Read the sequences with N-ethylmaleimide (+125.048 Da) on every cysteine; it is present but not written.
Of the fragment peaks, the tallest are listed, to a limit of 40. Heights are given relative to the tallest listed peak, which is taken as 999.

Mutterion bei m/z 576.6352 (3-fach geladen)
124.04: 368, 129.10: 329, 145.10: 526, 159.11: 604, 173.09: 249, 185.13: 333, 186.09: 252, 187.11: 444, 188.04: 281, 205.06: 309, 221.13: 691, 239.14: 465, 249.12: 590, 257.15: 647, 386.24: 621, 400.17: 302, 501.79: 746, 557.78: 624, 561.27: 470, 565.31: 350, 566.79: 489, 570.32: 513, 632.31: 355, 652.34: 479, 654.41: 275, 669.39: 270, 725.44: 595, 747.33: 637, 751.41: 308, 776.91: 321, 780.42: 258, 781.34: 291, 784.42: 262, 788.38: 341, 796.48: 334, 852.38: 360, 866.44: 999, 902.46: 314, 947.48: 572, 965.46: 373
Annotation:
ion	m/z
y1	185.13
y4	561.27
y5	632.31
y6	747.33
b5	654.41
b6	725.44
b7	796.48
Likeliest peptide: K[+8.0142]LQYLAAGQDATM[+15.9949]QR[+10.0083] [99%]
Mods: a heavy SILAC label on K1, oxidation on M13 and a heavy SILAC label on R15; Elemental formula: C60[13C]12H120N16[15N]6O24S; Mass error: +2.7 ppm; Intensity explained: 17%; Cleavages seen: 7 of 14; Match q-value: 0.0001; Order not shown by the fragments: K1-L5, G8-Q9, T12-Q14

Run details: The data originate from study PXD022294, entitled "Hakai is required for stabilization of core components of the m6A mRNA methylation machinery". Species sampled: Drosophila melanogaster. Sample details: strain: S2R+; material: cells; silac mix: Hakai knockdown (heavy) vs lacZ control knockdown (light), forward. Proteins were cut into peptides with trypsin. Tandem mass spectra were obtained on Q Exactive Plus by means of HCD fragmentation.